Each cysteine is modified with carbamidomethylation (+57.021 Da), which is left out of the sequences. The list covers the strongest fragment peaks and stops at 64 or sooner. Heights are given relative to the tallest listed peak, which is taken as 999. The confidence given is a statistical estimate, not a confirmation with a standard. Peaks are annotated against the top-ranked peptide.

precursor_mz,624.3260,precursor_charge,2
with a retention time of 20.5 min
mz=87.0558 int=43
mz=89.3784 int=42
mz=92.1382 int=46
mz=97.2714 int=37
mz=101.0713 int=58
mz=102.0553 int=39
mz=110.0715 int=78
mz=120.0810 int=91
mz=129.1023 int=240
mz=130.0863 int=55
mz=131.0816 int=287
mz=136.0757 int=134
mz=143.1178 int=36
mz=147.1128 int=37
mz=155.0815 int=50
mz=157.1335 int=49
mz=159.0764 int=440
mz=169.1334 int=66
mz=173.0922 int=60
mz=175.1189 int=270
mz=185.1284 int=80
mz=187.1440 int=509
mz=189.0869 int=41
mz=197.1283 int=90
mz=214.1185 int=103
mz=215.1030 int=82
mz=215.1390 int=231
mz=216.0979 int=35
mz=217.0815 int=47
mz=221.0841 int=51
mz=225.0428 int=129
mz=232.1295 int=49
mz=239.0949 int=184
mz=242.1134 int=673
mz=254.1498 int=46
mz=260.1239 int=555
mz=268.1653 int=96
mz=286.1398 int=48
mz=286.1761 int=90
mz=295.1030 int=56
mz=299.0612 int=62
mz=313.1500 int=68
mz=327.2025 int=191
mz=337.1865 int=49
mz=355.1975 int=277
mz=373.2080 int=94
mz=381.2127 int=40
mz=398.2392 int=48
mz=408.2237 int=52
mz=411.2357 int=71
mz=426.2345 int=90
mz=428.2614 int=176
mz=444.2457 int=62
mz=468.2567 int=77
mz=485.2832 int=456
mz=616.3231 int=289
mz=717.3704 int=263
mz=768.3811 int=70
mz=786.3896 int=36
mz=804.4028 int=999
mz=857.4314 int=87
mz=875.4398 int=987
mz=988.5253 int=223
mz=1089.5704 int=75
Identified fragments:
ion	m/z
y1	175.1189
y4	428.2614
y5	485.2832
y6	616.3231
y7	717.3704
y8	804.4028
y9	875.4398
y10	988.5253
y11	1089.5704
b2	159.0764
b3	260.1239
b4	373.2080
b5	444.2457
y4-NH3	411.2357
y5-NH3	468.2567
y8-H2O	786.3896
y9-H2O	857.4314
b3-H2O	242.1134
b4-H2O	355.1975
b5-H2O	426.2345
a2	131.0816
a3	232.1295
int. GP	155.0815
int. LA-CO	157.1335
int. AT	173.0922
int. LA	185.1284
int. TL-CO	187.1440
int. ST	189.0869
int. TL-H2O	197.1283
int. TL	215.1390
int. PGV	254.1498
int. ATL-H2O	268.1653
int. ATL	286.1761
Proposed sequence: SATLASTMGPGVR
Chance of being right: 0.99
Mods: none | Elemental formula: C51H90N16O18S | Cleavages seen: 9 of 12 | Taxon: Roseburia intestinalis

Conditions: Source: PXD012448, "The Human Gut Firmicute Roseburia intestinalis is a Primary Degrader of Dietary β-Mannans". Source species: Roseburia intestinalis L1-82. The sample: strain: L1-82; genome: PRJNA30005; medium: YCFA with 0.5% acetylated galactoglucomannan; time: mid-exponential phase. Proteins were subjected to digestion with trypsin. Setup: Q Exactive, HCD.